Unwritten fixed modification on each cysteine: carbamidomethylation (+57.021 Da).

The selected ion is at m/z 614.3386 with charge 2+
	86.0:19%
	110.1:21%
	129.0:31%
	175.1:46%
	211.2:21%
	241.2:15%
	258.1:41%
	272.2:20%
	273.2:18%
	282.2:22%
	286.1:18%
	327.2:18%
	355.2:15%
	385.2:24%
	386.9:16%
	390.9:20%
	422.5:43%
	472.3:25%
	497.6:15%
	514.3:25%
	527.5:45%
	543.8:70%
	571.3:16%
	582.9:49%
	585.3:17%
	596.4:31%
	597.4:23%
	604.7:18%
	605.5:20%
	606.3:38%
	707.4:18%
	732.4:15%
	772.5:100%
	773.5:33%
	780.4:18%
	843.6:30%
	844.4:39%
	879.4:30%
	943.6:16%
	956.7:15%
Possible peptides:
1) SSPLAPVSGEKR | 99%
Mods: none
Monoisotopic mass: 1226.6619 Da
Precursor mass error: +0.6 ppm
Share of listed intensity explained: 43%
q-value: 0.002
Order not fixed by the main ion series: S1-P3, P6-R12
Ion assignments: 772.5 y7, 386.9 y7²⁺, 843.6 y8 +A, 422.5 y8²⁺, 956.7 y9 +L, 272.2 b3 +SSP, 385.2 b4 +L, 472.3 y4-NH3, 175.1 b2 or y1, 527.5 y10²⁺ or b11²⁺, 605.5 precursor-H2O²⁺, 606.3 precursor-NH3²⁺, 86.0 immonium L/I, 773.5 y7 M+1

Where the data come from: Protein digestion was performed with trypsin. These spectra were measured on Orbitrap Eclipse. Low-resolution MS/MS; allow 0.5 m/z on fragment masses.